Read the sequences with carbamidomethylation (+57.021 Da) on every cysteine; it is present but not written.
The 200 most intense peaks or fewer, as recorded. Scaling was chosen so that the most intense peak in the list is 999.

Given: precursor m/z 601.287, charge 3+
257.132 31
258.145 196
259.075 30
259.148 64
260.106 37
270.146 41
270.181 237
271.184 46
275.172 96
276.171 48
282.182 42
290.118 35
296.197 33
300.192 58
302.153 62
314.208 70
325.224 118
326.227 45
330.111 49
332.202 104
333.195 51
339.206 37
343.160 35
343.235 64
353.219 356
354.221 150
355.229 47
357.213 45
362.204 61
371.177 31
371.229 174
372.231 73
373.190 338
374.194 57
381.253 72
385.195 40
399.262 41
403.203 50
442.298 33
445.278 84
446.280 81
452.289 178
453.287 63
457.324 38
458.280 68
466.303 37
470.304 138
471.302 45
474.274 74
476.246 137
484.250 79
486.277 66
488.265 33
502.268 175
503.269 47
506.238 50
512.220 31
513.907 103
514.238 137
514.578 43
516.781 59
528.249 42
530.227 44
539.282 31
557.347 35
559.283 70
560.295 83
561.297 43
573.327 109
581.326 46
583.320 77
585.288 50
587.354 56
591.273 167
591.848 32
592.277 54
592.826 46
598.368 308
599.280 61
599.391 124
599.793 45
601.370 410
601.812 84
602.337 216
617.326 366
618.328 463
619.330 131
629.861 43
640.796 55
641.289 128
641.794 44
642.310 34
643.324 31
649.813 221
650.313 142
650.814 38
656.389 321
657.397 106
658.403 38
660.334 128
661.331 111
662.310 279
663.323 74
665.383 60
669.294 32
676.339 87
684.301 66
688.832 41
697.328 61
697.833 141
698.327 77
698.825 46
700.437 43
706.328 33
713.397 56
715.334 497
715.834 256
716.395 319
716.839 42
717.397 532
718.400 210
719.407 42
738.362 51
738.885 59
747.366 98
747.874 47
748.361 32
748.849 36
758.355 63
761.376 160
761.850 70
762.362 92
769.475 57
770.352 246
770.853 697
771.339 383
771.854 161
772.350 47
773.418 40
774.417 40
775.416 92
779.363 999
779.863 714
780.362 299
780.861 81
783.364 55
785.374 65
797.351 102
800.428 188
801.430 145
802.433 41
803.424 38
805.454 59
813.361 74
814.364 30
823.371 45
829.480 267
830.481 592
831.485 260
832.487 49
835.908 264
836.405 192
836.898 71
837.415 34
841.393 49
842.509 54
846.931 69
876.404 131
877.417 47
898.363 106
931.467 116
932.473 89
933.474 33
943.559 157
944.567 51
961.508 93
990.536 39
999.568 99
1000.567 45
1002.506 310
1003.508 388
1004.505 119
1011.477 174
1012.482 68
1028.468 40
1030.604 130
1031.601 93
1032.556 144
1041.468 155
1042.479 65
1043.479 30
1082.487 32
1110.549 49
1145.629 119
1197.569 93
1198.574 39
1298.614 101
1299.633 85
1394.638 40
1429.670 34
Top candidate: MIQMTSVLDVADNSGAK with a sodium ion in place of a proton (+21.982 Da); the site is not settled
Confidence: probable
Close rivals: -
Protein: Large ribosomal subunit protein uL14 (rplN, Q1D765) | Residues: 1-17 | Species: Myxococcus xanthus
Assignments:
mz,ion
258.145,y3-NH3
259.148,y3-NH3 13C
275.172,y3
282.182,SVL-H2O internal
300.192,SVL internal
362.204,y4
373.190,b3
374.194,b3 13C
476.246,y5
506.238,y10++
591.273,y6
592.277,y6 13C
649.813,y13++
650.313,y13++ 13C
650.814,y13++ 13C2
662.310,y7
706.328,y14-H2O++
715.334,y14++
715.834,y14++ 13C
761.376,y8
770.352,y15-H2O++
770.853,y15-NH3++
779.363,y15++
779.863,y15++ 13C
780.362,y15++ 13C2
780.861,y15++ 13C3
835.908,y16++
836.405,y16++ 13C
1011.477,y10
1012.482,y10 13C
1041.468,b9
1042.479,b9 13C
1043.479,b9 13C2
1110.549,y11
1197.569,y12
1198.574,y12 13C
1298.614,y13
1429.670,y14

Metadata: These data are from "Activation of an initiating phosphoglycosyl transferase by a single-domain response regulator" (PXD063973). Sample organism: Myxococcus xanthus DK 1622. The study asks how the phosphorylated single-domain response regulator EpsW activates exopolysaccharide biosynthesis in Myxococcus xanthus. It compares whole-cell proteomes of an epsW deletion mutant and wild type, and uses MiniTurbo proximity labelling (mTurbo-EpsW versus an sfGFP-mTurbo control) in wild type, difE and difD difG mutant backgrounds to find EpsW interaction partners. Recorded for this sample: strain: DK1622 background; material: cells. Enzymatic digestion was performed using trypsin. These are HCD spectra acquired on Orbitrap Exploris 480.